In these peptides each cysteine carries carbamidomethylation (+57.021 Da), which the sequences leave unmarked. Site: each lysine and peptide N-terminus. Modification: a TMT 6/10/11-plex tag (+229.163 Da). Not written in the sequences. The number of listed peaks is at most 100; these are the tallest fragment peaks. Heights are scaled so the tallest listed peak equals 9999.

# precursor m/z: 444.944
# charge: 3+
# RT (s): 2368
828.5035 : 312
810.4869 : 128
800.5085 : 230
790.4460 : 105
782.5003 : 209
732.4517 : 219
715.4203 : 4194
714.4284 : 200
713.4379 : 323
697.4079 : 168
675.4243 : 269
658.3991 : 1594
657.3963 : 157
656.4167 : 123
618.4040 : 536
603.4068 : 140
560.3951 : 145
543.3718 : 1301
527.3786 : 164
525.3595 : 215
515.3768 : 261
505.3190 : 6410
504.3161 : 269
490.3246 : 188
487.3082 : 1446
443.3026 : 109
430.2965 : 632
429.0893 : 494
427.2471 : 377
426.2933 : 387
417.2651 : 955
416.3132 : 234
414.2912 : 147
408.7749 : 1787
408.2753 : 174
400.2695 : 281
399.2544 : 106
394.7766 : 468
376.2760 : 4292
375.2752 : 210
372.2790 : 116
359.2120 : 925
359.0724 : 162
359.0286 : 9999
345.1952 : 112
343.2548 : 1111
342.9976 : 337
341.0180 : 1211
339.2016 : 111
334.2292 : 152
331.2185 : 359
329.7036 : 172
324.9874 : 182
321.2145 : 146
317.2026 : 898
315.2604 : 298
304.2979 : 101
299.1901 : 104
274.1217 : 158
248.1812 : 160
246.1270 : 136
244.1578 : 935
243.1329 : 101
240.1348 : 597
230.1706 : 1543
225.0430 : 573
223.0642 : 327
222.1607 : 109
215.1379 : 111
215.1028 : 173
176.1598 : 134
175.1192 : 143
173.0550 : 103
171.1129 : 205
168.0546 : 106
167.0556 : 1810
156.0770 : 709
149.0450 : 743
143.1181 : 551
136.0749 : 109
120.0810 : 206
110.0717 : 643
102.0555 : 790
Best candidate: LTVDGLEK
Assignment confidence: high
PTMs: only the fixed ones | Calculated mass: 1331.8066 Da | Intensity explained: 48% | Cleavages seen: 6 of 7 | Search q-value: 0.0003 | Protein: Microtubule-associated protein RP/EB family member 3 (Mapre3, Q5XIT1) | Residues: 214-221 | Protein's organism: Rattus norvegicus | Observed mass: 1331.810 Da | Order not fixed by the main ion series: T2-V3
Assignments: 376.2760 [y1], 505.3190 [y2], 618.4040 [y3], 675.4243 [y4], 790.4460 [y5], 343.2548 [b1], 543.3718 [b3], 658.3991 [b4], 715.4203 [b5], 828.5035 [b6], 487.3082 [y2-H2O], 244.1578 [y2-H2O^2], 329.7036 [y4-NH3^2], 426.2933 [b2-H2O], 525.3595 [b3-H2O], 697.4079 [b5-H2O], 810.4869 [b6-H2O], 315.2604 [a1], 515.3768 [a3], 800.5085 [a6], 143.1181 [int. GL-CO], 171.1129 [int. GL], 173.0550 [int. DG], 215.1028 [int. VD], 215.1379 [int. LE-CO], 243.1329 [int. LE], 102.0555 [E immonium], 230.1706 [intact tag]

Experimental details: The sample was prepared from Rattus norvegicus. Experimental condition: material: adenohypophysis; multiplexed conditions: negative control and GnRH (gonadorelin) treated. Digested with trypsin. Recorded with HCD fragmentation (instrument: Q Exactive HF).